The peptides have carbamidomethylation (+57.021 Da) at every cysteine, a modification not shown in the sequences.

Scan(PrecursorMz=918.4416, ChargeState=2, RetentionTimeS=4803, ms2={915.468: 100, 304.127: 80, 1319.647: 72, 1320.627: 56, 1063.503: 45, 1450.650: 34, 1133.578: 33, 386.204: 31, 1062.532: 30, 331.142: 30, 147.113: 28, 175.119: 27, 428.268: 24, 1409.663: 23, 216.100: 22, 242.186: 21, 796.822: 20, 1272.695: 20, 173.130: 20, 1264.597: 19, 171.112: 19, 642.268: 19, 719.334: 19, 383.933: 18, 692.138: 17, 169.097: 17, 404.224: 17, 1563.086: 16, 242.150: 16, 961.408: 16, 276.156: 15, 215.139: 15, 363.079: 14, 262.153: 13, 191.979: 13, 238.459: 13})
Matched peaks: y1 +R (175.12); y2 +S (262.15); y4 +AA (404.22); y6 +WE (719.33); y8 +PV (915.47); y9 +F (1062.53); y10 +A (1133.58); y12 +GE (1319.65); y13 +M (1450.65); b2 +GL (171.11); b4 +NT (386.20)
Candidate: GLNTMGEAFPVWEAASR
Reliability: high
Molecular formula: C81H122N22O25S; Calculated mass: 1834.8672 Da; Precursor mass error: +0.8 ppm; Share of listed intensity explained: 40%; Bonds covered: 10 of 16; Protein's organism: Bos taurus; Observed mass: 1834.869 Da; Residues the ladder does not order: G1-L2, N3-T4, G6-E7, P10-V11, W12-E13

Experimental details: The sample comes from Bos taurus. The sample: material: anterior pituitary; time: 21 weeks of age. Proteolytic enzyme: trypsin. Run on Q Exactive HF, fragmented with HCD.